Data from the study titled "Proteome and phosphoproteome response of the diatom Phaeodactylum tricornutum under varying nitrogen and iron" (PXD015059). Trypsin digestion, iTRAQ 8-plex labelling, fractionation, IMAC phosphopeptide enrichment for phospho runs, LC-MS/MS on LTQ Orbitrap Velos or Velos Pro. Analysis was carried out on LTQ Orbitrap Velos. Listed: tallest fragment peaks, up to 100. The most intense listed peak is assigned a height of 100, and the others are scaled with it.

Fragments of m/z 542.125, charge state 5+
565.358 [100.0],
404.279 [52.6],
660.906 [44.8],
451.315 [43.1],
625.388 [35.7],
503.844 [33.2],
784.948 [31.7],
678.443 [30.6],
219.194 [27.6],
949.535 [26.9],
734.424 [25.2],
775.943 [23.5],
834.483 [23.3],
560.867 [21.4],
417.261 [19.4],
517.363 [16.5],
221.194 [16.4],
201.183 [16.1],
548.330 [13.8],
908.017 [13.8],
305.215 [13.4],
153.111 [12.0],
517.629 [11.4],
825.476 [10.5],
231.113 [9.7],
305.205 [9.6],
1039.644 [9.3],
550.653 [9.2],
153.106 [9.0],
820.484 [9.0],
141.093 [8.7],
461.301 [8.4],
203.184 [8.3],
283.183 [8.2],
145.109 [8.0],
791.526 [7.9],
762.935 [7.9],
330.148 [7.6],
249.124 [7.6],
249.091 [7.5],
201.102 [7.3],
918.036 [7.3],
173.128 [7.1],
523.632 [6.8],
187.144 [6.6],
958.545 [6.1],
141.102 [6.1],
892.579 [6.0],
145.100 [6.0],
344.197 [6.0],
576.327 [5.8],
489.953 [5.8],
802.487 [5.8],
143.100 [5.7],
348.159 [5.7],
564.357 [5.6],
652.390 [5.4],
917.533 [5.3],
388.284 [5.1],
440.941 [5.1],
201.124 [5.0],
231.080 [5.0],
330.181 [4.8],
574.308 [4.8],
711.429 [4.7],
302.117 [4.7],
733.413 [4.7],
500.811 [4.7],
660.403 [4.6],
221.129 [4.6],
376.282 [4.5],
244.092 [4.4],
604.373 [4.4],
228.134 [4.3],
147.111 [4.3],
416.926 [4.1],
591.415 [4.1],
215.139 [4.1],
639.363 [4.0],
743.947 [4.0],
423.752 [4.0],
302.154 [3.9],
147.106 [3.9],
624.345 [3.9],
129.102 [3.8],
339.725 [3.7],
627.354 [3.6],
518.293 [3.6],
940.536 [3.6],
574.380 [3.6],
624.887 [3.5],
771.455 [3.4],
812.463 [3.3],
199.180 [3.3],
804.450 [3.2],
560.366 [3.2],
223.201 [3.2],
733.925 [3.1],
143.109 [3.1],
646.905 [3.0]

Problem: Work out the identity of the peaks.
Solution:
ion	m/z
y1+ +K[+304.2054]	451.315
y2+ +N	565.358
y2++	283.183
y3+ +L	678.443
y3++	339.725
y4+ +L	791.526
y5+ +T	892.579
y6+ +F	1039.644
b1+ +[+304.2054]-V	404.279
b2+ +I	517.363
b3+ +G	574.380
b4++ +K[+304.2054]	503.844
b5++ +N	560.867
b6++ +E	625.388
b7++ +A	660.906
b8++ +M[+15.9949]	734.424
b9++ +T	784.948
b10++ +V	834.483
b11++ +F	908.017
b12++ +T	958.545
y2-NH3+	548.330
b7-NH3++	652.390
b9-H2O++	775.943
b10-H2O++	825.476
b12-H2O++	949.535
a1+	376.282
internal-TV-CO	173.128
internal-TL-CO	187.144
internal-TV	201.124
internal-TL	215.139
internal-FT-CO	221.129
internal-LN	228.134
internal-M[+15.9949]T-H2O	231.080
internal-FT-H2O	231.113
internal-NE	244.092
internal-M[+15.9949]T	249.091
internal-FT	249.124
internal-M[+15.9949]TV-H2O	330.148
internal-M[+15.9949]TV	348.159
internal-GK[+304.2054]N	604.373
internal-GK[+304.2054]NE	733.413
whole tag	305.215

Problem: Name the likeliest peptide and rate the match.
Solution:
1) [+304.2054]-VIGK[+304.2054]NEAM[+15.9949]TVFTLLNK[+304.2054] (near certain)

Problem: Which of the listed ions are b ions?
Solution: b1, b2, b3, b4, b5, b6, b7, b8, b9, b10, b11 and b12.

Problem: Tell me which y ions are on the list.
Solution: y1, y2, y3, y4, y5 and y6.